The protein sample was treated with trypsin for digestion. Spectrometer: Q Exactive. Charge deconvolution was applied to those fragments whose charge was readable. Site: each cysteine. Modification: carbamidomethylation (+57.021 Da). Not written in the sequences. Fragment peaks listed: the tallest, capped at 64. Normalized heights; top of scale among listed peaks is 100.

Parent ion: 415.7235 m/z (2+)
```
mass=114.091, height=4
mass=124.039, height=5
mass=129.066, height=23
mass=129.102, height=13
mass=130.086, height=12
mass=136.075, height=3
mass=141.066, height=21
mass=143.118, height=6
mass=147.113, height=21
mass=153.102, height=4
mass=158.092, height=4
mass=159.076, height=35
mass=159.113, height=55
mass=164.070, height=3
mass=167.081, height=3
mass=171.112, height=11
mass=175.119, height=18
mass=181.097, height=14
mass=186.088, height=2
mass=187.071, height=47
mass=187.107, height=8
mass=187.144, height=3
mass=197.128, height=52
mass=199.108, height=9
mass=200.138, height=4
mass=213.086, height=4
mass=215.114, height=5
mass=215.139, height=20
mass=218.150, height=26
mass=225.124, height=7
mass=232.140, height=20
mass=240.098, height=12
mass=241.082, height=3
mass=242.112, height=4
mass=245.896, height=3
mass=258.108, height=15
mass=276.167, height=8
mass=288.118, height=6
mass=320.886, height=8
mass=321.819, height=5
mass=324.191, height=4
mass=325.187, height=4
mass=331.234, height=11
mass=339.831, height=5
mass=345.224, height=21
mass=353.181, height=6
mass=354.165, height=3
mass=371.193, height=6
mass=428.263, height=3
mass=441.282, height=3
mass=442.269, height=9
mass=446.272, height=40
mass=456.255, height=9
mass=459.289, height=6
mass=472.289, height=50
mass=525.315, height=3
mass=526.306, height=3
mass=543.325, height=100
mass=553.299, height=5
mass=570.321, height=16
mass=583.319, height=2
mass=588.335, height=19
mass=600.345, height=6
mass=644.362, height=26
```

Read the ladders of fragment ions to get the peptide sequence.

For the precursor at m/z 415.7235 in charge state 2+, the neutral mass is 829.432 Da.

The y series goes from the C-terminus, and its starting value is water plus a proton (19.018):
y1 175.119: +156.101 = R
y2 232.140: +57.021 = G
y3 345.224: +113.084 = L/I
y4 446.272: +101.048 = T
y5 543.325: +97.053 = P
Mass difference, last y ion to MH+: 287.11 = maybe T + W; order not shown

b ladder, read from the N-terminal end, beginning with a proton (1.007):
b 187.071: +186.064 = maybe W, or A + D, or E + G; order not shown
b 288.118: +101.047 = T

These singly charged ions give only part of the sequence: [gap 186.064]TPTLGR. Leu and Ile weigh the same, so both are written L.

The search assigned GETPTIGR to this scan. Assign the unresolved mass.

186.064 Da is GE, whose residues add up to 186.064.
The whole peptide comes to 829.429 Da, against 829.432 measured.

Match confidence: confident
Assigned peaks: 175.119 (y1) | 232.140 (y2) | 345.224 (y3) | 446.272 (y4) | 543.325 (y5) | 187.071 (b2) | 288.118 (b3) | 158.092 (y1-17) | 215.114 (y2-17) | 428.263 (y4-18) | 525.315 (y5-18) | 159.076 (a2)